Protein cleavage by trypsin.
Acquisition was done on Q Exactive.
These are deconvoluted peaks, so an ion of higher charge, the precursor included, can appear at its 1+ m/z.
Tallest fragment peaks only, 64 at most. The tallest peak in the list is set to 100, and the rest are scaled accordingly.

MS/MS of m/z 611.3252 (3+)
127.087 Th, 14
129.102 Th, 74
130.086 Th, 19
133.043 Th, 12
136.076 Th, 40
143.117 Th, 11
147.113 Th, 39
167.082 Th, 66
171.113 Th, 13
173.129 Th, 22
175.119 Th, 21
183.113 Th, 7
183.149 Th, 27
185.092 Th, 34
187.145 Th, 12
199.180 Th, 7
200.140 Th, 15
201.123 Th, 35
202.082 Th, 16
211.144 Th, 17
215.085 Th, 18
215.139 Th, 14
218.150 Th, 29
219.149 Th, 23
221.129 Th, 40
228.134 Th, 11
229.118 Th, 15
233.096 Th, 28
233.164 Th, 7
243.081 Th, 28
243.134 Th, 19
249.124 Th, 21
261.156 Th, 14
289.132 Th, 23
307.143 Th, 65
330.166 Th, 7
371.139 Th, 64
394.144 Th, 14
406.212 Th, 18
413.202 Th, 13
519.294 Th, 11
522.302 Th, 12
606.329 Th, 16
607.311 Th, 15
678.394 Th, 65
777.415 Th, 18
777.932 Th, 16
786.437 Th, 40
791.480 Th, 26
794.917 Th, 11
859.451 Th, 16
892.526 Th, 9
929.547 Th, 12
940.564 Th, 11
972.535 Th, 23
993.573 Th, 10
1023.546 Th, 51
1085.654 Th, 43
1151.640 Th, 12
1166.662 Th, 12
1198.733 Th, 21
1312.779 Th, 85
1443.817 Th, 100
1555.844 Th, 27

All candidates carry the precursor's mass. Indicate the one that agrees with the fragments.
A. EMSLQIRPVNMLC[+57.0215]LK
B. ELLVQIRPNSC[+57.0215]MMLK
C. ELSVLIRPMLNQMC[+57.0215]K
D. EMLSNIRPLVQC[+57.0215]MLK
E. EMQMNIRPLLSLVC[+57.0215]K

EMQMNIRPLLSLVC[+57.0215]K, listed as E. How many b and y ions does each candidate match? 2 for A, 2 for B, 4 for C, 2 for D and 11 for E.

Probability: 99%
What each peak is: [(129.102, "y1-H2O"), (130.086, "y1-NH3"), (133.043, "imm C(cam)"), (147.113, "y1"), (233.096, "a2"), (243.081, "b2-H2O"), (289.132, "y2-H2O"), (307.143, "y2"), (371.139, "b3-H2O"), (406.212, "y3"), (519.294, "y4"), (606.329, "y5"), (777.932, "y13-NH3²⁺"), (786.437, "y13²⁺"), (929.547, "y8"), (1085.654, "y9"), (1198.733, "y10"), (1312.779, "y11"), (1443.817, "y12")]